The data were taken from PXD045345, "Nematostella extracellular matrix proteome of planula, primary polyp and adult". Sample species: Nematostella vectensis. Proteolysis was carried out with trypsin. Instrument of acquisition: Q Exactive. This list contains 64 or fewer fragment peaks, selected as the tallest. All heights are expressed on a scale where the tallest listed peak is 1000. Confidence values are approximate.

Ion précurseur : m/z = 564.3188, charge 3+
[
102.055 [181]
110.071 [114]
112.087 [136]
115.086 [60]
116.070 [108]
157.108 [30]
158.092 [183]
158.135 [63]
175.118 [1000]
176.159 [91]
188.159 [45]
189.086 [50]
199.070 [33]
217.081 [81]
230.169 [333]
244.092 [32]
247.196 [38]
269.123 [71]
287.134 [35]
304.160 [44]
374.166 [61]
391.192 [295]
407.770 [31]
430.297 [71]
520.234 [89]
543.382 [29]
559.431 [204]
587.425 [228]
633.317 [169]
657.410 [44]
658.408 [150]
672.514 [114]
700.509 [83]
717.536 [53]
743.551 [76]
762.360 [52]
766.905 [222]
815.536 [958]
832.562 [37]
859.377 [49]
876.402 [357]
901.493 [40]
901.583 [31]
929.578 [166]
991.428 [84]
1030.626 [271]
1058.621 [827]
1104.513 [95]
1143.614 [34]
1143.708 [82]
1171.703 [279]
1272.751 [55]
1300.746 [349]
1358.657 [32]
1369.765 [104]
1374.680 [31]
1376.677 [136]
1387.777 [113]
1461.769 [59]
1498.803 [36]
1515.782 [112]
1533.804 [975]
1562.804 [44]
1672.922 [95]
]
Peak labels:
102.055: immonium E
112.087: immonium R-NH3
157.108: y1-H2O
158.092: y1-NH3
175.118: y1
189.086: int ES-CO
199.070: int ES-H2O
217.081: int ES
230.169: cleaved tag
244.092: int NE
287.134: y2-NH3
304.160: y2
374.166: y3-NH3
391.192: y3
520.234: y4
559.431: a1
587.425: b1
633.317: y5
672.514: a2
700.509: b2
762.360: y6
815.536: b3
859.377: y7-NH3
876.402: y7
901.583: a4
929.578: b4
991.428: y8
1030.626: a5
1058.621: b5
1104.513: y9
1143.708: a6
1171.703: b6
1272.751: a7
1300.746: b7
1369.765: b8-H2O
1387.777: b8
1498.803: b9-H2O
Putative peptide: [TMT6plex]-K[TMT6plex]LDNEIESER, 99%
PTMs: a TMT 6/10/11-plex tag on the N-terminus and a TMT 6/10/11-plex tag on K1
Elemental formula: C66[13C]8H125N17[15N]2O25
Calculated monoisotopic mass: 1689.9303 Da
Intensity explained: 72%
Cleavages seen: 9 of 9
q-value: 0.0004
Taxon: Nematostella vectensis
Residues the ladder does not order: none